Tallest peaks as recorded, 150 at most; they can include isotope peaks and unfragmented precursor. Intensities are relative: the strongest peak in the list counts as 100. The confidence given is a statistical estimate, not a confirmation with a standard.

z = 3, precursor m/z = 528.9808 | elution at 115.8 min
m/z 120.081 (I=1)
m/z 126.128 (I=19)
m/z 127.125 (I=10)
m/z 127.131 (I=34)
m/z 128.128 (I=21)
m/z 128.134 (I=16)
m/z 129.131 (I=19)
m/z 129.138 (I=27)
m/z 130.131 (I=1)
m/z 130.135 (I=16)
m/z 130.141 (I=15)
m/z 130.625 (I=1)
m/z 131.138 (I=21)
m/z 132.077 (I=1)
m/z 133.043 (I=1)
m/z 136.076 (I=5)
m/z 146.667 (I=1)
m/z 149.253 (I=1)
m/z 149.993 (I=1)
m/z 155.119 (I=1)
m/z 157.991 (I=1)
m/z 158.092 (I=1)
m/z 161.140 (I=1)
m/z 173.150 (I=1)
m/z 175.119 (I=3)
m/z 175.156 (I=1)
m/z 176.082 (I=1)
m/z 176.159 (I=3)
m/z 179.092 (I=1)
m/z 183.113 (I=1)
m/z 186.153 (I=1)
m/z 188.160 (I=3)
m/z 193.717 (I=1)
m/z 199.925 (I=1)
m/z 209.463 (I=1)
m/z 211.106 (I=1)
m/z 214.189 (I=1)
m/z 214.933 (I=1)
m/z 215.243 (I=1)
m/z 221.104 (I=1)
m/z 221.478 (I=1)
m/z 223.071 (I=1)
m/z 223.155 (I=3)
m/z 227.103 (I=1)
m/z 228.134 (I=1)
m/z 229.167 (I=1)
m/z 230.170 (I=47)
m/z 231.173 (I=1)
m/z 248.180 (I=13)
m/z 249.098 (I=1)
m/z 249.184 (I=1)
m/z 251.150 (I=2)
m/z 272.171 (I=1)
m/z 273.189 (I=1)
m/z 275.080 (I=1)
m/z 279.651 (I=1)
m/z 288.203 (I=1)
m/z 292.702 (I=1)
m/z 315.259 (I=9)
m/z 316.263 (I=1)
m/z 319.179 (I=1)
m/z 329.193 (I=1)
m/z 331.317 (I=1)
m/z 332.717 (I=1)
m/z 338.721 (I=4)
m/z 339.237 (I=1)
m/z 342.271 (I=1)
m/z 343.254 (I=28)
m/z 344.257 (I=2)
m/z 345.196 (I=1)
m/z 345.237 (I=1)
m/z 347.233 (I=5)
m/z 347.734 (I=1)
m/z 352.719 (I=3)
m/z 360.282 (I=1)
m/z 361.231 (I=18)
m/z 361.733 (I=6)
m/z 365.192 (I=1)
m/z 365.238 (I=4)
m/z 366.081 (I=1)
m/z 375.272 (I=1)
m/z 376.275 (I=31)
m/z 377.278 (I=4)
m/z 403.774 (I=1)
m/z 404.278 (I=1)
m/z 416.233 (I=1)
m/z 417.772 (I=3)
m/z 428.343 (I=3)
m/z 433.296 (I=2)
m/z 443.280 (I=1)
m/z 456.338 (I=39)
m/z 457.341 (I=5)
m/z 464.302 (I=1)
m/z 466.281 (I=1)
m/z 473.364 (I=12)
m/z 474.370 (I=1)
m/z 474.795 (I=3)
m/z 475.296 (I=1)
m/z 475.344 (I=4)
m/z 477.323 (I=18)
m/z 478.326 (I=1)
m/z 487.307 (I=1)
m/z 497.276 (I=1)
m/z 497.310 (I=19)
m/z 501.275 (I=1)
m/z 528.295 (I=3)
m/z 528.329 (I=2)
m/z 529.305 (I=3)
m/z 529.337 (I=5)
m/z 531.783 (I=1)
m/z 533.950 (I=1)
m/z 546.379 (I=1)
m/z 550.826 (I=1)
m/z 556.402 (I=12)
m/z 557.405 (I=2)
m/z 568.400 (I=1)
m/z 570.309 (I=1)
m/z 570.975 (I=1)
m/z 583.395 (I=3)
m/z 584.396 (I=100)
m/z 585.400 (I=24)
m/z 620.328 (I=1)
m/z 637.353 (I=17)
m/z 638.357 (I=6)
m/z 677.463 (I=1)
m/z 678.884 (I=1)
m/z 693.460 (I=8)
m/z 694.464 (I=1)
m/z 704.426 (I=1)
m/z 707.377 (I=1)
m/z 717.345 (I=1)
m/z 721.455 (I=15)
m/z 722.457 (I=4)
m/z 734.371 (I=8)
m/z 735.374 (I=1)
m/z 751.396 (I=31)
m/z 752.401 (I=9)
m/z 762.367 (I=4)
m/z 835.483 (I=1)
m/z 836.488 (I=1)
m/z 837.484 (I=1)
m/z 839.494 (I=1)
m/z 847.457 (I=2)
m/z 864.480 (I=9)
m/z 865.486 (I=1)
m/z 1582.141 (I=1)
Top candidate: [+229.1629]-LLQHLNC[+57.0215]TK[+229.1629]
Est. probability: 99%
Other contenders: nothing close
Mass error: -1.1 ppm | Source protein: Caspase-10 (CASP10, Q92851) | Protein's organism: Homo sapiens | Precursor neutral mass: 1583.921 Da
Labelled peaks:
- reporter, 126.128
- reporter, 127.125
- reporter, 127.131
- reporter, 128.128
- reporter, 128.134
- reporter, 129.131
- reporter, 129.138
- reporter, 130.131
- reporter, 130.135
- reporter, 130.141
- reporter, 131.138
- imm C(cam), 133.043
- int(HL-CO), 223.155
- int(LN), 228.134
- cleaved tag, 230.170
- cleaved tag iso1, 231.173
- int(HL), 251.150
- int(NC[+57.0215]), 275.080
- a1, 315.259
- a1 iso1, 316.263
- y3++, 319.179
- b1, 343.254
- b1 iso1, 344.257
- b4-NH3++, 352.719
- b4++, 361.231
- b4++ iso1, 361.733
- int(HLN), 365.192
- y1, 376.275
- y1 iso1, 377.278
- b5++, 417.772
- a2, 428.343
- b2, 456.338
- b2 iso1, 457.341
- b6-NH3++, 466.281
- b6++, 474.795
- b6++ iso1, 475.296
- y2, 477.323
- y2 iso1, 478.326
- y6++, 501.275
- a3, 556.402
- a3 iso1, 557.405
- b3, 584.396
- b3 iso1, 585.400
- y3-NH3, 620.328
- y3, 637.353
- y3 iso1, 638.357
- a4, 693.460
- a4 iso1, 694.464
- b4-NH3, 704.426
- b4, 721.455
- b4 iso1, 722.457
- y4-NH3, 734.371
- y4-NH3 iso1, 735.374
- y4, 751.396
- y4 iso1, 752.401
- y5-NH3, 847.457
- y5, 864.480
- y5 iso1, 865.486

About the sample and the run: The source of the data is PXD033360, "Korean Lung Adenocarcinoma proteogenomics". The specimen is from Homo sapiens. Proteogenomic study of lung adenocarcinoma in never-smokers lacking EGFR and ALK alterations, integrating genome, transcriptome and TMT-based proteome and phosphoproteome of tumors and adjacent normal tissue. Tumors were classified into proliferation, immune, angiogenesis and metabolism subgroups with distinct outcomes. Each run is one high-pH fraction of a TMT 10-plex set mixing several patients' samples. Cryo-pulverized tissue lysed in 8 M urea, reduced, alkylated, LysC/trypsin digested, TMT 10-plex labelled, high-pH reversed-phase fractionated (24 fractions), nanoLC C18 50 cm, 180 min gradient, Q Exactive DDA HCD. Recorded for this sample: material: lung tissue; clinical group: never-smoker lung adenocarcinoma without EGFR or ALK alteration; extract: tryptic peptides, high-pH reversed-phase fraction, global proteome; fraction: 1. Proteolysis: trypsin. Instrument: Q Exactive (fragmentation by HCD).